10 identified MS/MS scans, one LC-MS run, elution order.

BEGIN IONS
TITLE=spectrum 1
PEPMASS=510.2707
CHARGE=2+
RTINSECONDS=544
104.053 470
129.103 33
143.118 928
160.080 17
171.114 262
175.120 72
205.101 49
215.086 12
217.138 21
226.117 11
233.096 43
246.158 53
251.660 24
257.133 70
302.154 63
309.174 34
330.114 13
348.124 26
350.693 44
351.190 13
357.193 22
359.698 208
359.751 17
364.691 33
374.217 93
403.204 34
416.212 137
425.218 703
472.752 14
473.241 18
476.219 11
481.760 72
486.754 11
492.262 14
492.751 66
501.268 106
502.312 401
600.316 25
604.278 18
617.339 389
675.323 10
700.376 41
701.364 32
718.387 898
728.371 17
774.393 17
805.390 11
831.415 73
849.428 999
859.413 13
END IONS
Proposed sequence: GIMTDKQAR (99%)
Measured neutral mass: 1018.527 Da
Assigned peaks: 849.428: y7+, 143.118: a2+, 718.387: y6+, 425.218: y7++, 104.053: immonium M, 502.312: y4+, 617.339: y5+, 171.114: b2+, 359.698: y6++, 416.212: y7-H2O++, 501.268: parent-H2O++, 374.217: y3+, 831.415: y7-H2O+, 481.760: y8++, 175.120: y1+, 302.154: b3+, 246.158: y2+, 205.101: MT-CO internal, 350.693: y6-H2O++, 233.096: MT internal, 700.376: y6-H2O+, 309.174: y5++, 403.204: b4+, 701.364: y6-NH3+, 348.124: MTD internal, 600.316: y5-NH3+, 251.660: y4++, 357.193: y3-NH3+, 473.241: TDKQ internal, 472.752: y8-H2O++, 330.114: MTD-H2O internal, 215.086: MT-H2O internal, 476.219: MTDK internal

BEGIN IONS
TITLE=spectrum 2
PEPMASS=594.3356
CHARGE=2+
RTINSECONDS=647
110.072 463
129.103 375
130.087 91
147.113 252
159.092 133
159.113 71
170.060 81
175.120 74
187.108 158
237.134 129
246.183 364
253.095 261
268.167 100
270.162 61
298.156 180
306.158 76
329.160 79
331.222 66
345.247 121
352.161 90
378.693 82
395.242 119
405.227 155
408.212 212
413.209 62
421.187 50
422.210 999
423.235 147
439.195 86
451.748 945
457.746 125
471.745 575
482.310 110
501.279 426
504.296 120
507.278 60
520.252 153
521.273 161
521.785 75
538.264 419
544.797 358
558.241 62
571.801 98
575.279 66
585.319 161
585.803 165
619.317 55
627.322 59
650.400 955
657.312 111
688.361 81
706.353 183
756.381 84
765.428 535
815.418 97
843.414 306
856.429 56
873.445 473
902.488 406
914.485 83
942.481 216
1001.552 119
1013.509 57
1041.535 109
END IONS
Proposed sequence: VSVHDPAHVVK (99%)
Measured neutral mass: 1186.657 Da
Assigned peaks: 422.210: b8++, 650.400: y6+, 451.748: y8++, 471.745: b9++, 765.428: y7+, 110.072: immonium H, 501.279: y9++, 538.264: b5+, 902.488: y8+, 129.103: y1-H2O+, 246.183: y2+, 544.797: y10++, 843.414: b8+, 253.095: HD internal, 147.113: y1+, 942.481: b9+, 706.353: b7+, 521.273: b10++, 585.319: parent-H2O++, 187.108: b2+, 405.227: b4-H2O+, 520.252: b5-H2O+, 423.235: b4+, 237.134: VH internal, 345.247: y3+, 504.296: PAHVV internal, 1001.552: y9+, 395.242: a4+, 482.310: y4+, 268.167: b3-H2O+, 815.418: a8+, 130.087: y1-NH3+, 352.161: VHD internal, 439.195: SVHD internal, 914.485: a9+, 306.158: PAH internal, 159.113: a2+, 413.209: b8-H2O++, 421.187: HDPA internal
Further peaks fit a co-eluting peptide: WKGQINENAK (2+, m/z 594.31): 575.279: y5+, 688.361: y6+, 856.429: b7+, 873.445: y8+

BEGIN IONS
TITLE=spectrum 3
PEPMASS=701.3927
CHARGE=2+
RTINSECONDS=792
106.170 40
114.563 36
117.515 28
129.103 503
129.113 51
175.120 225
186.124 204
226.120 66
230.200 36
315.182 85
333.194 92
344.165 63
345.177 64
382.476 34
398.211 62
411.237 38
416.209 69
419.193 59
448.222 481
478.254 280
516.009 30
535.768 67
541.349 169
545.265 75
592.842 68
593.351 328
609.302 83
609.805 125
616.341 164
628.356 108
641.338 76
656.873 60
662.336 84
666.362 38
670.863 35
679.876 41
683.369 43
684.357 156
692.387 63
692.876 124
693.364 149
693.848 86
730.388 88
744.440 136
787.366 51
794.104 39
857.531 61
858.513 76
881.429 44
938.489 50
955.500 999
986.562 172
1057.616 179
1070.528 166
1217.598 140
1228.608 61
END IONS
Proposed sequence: TDKAEILRKEAGA (99%)
Measured neutral mass: 1400.771 Da
Assigned peaks: 593.351: y11++, 1057.616: y10+, 986.562: y9+, 744.440: y7+, 692.876: parent-NH3++, 628.356: b11++, 545.265: b5+, 416.209: b4+, 592.842: b10++, 345.177: b3+, 692.387: parent-H2O++, 398.211: b4-H2O+, 857.531: y8+, 656.873: b12++, 129.113: immonium R

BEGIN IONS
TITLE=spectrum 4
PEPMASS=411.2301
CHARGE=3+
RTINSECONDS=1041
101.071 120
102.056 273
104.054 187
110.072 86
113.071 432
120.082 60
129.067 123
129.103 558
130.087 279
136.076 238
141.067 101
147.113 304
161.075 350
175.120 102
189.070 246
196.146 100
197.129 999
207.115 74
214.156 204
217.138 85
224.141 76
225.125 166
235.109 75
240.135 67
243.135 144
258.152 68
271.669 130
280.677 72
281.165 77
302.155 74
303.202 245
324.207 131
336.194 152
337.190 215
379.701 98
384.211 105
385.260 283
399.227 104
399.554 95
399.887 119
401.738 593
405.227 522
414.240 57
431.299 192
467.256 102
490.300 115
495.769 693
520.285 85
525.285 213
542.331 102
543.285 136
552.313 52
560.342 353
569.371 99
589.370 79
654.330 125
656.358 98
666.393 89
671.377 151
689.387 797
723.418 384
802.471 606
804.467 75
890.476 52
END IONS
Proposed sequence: QLGMLEEKGVK (99%)
Measured neutral mass: 1230.668 Da
Assigned peaks: 689.387: y6+, 495.769: y9++, 802.471: y7+, 401.738: y7++, 129.103: y1-H2O+, 405.227: parent-H2O+++, 560.342: y5+, 161.075: GM-CO internal, 147.113: y1+, 130.087: y1-NH3+, 102.056: immonium E, 189.070: GM internal, 303.202: y3+, 525.285: b5-H2O+, 214.156: a2+, 431.299: y4+, 104.054: immonium M, 225.125: b2-NH3+, 336.194: y6-H2O++, 671.377: y6-H2O+, 243.135: LE internal, 543.285: b10++, 271.669: y5-H2O++, 654.330: b6-H2O+, 101.071: a1+, 542.331: y5-H2O+, 467.256: y8++, 281.165: b3-H2O+, 224.141: b2-H2O+, 302.155: LGM internal, 280.677: y5++, 552.313: y10++

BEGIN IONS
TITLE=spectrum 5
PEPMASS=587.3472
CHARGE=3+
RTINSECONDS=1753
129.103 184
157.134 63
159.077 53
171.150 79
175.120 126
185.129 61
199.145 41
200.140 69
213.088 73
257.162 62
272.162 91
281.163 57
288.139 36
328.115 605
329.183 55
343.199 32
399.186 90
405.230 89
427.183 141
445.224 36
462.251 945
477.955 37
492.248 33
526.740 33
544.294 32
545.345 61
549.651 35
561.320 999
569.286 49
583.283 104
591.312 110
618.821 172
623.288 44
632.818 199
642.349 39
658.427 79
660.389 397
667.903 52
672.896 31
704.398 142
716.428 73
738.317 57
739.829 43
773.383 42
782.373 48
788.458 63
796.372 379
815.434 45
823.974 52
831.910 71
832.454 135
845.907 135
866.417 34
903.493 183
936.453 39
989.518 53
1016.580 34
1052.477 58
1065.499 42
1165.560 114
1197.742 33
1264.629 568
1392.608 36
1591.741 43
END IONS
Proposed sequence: LAGSPHGLANALLKLER (90%)
Measured neutral mass: 1759.020 Da
Assigned peaks: 175.120: y1+, 658.427: y5+, 716.428: y13++, 788.458: y15++, 157.134: a2+, 185.129: b2+, 545.345: y4+, 329.183: b4+, 989.518: b11+, 667.903: y12++, 823.974: y16++, 549.651: y16+++, 1197.742: y11+
Further peaks fit a co-eluting peptide: AKEYMDKGELVPDDVVVGMVR (4+, m/z 588.30): 200.140: b2+, 405.230: y3+, 462.251: y4+, 492.248: b4+, 561.320: y5+, 623.288: b5+, 660.389: y6+, 738.317: b6+, 866.417: b7+, 1052.477: b9+, 1165.560: b10+, 1264.629: b11+, 1591.741: b14+

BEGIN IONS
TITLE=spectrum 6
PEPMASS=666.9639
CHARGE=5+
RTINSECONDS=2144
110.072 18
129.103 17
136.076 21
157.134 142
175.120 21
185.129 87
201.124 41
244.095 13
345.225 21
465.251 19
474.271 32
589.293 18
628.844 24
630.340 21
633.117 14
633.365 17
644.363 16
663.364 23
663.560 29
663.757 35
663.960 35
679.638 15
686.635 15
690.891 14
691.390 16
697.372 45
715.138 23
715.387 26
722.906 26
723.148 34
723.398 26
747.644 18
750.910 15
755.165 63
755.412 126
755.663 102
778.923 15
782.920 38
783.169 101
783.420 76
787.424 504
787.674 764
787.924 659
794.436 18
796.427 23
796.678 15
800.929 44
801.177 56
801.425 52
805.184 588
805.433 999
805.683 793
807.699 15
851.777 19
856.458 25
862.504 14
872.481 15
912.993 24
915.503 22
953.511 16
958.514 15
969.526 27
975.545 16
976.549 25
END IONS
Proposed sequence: LAEEETERLLRLEEILHQRVVGQDEAVR (90%)
Measured neutral mass: 3329.783 Da
Assigned peaks: 157.134: a2+, 185.129: b2+, 783.420: b13-NH3++, 697.372: y12++, 782.920: b13-H2O++, 663.960: parent-NH3^5 M+2, 663.757: parent-NH3^5 M+1, 474.271: y4+, 663.560: parent-NH3^5, 969.526: b16++, 856.458: b14++, 912.993: b15++, 628.844: y11++, 663.364: parent-H2O^5, 175.120: y1+, 345.225: y3+, 465.251: y12+++, 589.293: y5+, 110.072: immonium H

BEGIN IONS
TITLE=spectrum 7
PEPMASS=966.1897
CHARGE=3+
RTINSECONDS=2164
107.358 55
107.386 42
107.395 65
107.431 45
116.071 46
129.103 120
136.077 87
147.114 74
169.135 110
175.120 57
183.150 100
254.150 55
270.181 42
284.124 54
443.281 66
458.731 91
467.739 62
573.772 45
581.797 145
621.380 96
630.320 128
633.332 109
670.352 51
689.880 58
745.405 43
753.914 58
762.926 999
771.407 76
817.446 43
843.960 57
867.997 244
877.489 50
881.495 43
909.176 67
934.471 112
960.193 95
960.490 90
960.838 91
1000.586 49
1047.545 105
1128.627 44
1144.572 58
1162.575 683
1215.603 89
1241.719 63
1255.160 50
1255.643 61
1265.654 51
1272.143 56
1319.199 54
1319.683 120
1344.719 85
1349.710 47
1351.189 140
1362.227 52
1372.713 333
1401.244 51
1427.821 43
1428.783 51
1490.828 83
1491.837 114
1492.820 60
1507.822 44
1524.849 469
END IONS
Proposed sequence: GDRVEITYLDPIPGEIQDERVLQIK (99%)
Measured neutral mass: 2895.547 Da
Assigned peaks: 762.926: y13++, 1162.575: b10+, 1524.849: y13+, 1372.713: b12+, 867.997: y15++, 581.797: b10++, 630.320: b11++, 129.103: y1-H2O+, 934.471: b8+, 1047.545: b9+, 960.193: parent-H2O+++, 458.731: b8-H2O++, 136.077: immonium Y, 1344.719: a12+, 771.407: b7+, 147.114: y1+, 443.281: y7++, 1241.719: y10+, 467.739: b8++, 1144.572: b10-H2O+, 753.914: y13-H2O++, 1319.199: b23++, 284.124: PGE internal, 670.352: b6+, 1255.160: b22++, 1000.586: y8+, 1507.822: y13-NH3+, 1128.627: y9+

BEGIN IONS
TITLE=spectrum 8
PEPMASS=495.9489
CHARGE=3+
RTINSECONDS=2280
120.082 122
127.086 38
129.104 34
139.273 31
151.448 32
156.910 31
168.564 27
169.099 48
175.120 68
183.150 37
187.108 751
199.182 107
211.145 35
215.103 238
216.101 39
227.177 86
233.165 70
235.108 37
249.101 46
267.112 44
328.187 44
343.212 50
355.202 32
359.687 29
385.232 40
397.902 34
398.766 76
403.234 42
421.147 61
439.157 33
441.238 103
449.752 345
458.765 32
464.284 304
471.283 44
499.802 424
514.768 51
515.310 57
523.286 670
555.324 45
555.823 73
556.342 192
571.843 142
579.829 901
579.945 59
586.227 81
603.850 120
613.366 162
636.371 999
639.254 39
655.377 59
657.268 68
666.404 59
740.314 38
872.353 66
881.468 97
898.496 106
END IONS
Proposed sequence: DVILFPLMRPRE (90%)
Measured neutral mass: 1484.825 Da
Assigned peaks: 636.371: y10++, 579.829: y9++, 187.108: a2+, 523.286: y8++, 449.752: y7++, 215.103: b2+, 120.082: immonium F, 199.182: IL-CO internal, 898.496: y7+, 441.238: y7-NH3++, 881.468: y7-NH3+, 227.177: IL internal, 514.768: y8-NH3++, 328.187: b3+, 183.150: PL-CO internal, 211.145: PL internal
Further peaks fit a co-eluting peptide: EHGDFATNLAMLLARPAR (4+, m/z 496.51): 175.120: y1+, 267.112: b2+, 343.212: y3+, 439.157: b4+, 586.227: b5+, 657.268: b6+, 872.353: b8+

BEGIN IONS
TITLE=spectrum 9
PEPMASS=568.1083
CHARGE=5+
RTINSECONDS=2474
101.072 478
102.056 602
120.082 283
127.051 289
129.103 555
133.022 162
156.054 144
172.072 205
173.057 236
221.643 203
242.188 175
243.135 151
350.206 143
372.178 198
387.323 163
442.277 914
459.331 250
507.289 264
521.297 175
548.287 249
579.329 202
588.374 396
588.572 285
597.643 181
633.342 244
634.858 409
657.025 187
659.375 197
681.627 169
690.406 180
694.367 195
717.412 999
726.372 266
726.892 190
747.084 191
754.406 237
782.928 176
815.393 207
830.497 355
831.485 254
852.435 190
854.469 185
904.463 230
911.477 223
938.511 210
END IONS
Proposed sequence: NGEGIQHIAFRVENLEQALEELKAK (90%)
Measured neutral mass: 2835.505 Da
Assigned peaks: 717.412: y6+, 102.056: immonium E, 129.103: y1-H2O+, 101.072: immonium Q, 588.374: y5+, 830.497: y7+, 120.082: immonium F, 726.372: b13++, 459.331: y4+, 904.463: b16++, 172.072: b2+, 372.178: LEE internal, 350.206: y6-H2O++

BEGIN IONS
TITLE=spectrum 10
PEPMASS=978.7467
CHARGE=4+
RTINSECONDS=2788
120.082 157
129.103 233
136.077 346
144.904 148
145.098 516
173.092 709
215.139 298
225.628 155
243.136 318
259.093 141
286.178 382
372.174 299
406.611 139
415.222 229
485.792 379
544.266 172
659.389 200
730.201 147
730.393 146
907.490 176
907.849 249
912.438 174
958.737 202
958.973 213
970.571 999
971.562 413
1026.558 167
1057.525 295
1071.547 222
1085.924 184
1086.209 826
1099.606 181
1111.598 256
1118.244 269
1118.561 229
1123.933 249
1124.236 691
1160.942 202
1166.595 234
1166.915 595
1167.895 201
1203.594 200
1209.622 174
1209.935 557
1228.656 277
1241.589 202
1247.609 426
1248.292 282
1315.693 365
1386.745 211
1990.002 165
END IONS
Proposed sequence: TALEEISESAFYLRYEQGKYFASEEPTINSVLAR (90%)
Measured neutral mass: 3910.958 Da
Assigned peaks: 970.571: y9+, 173.092: b2+, 145.098: a2+, 286.178: b3+, 485.792: y9++, 1315.693: y12+, 136.077: immonium Y, 1228.656: y11+, 1166.595: y30+++, 415.222: b4+, 1386.745: y13+, 659.389: y6+, 1099.606: y10+, 1209.622: y31+++, 544.266: b5+, 120.082: immonium F

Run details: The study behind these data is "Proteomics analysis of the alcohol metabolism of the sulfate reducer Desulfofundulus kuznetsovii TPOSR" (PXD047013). Material from Desulfofundulus sp. TPOSR was analysed. Conditions of this sample: strain: TPOSR (DSM 110707); genome: GCF_011393055.1; material: cells; treatment: lactate (20 mM) as electron donor; time: mid-exponential phase. The sample was digested using trypsin. Setup: Orbitrap Exploris 480, HCD.